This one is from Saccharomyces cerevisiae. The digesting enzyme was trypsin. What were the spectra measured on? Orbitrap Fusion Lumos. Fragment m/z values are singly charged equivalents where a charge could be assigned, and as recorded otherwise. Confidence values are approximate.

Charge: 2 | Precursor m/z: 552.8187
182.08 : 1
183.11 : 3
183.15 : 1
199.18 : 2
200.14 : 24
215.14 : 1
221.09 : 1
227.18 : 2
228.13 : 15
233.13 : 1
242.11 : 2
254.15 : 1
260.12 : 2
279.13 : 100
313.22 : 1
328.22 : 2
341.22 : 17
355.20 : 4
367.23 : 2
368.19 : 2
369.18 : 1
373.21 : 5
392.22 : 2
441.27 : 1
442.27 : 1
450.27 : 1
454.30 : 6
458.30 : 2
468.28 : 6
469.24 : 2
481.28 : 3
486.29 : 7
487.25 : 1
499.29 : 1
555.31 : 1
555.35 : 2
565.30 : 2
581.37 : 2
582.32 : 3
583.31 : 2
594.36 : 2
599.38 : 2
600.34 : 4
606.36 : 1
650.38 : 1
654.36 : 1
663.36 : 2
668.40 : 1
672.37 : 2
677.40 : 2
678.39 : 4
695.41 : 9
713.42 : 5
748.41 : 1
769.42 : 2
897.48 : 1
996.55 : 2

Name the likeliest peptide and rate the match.
NILITSALPY
Posterior probability: 0.99
Next best: none

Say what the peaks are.
279.13 [y2] | 200.14 [a2] | 341.22 [b3] | 228.13 [b2] | 695.41 [b7-H2O] | 454.30 [b4] | 373.21 [int(ITSA)] | 713.42 [b7] | 242.11 [int(TSA-H2O)] | 260.12 [int(TSA)] | 199.18 [int(IL-CO)] | 328.22 [int(LIT)] | 227.18 [int(IL)] | 392.22 [y3] | 555.35 [b5] | 182.08 [y1] | 313.22 [a3] | 215.14 [int(IT)]

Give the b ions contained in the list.
b2, b3, b4, b5 and b7.

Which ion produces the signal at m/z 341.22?
m/z: 341.22 | Ion: b3 | Description: the first 3 residues (NIL), charge 1+

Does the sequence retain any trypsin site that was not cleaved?
No missed sites.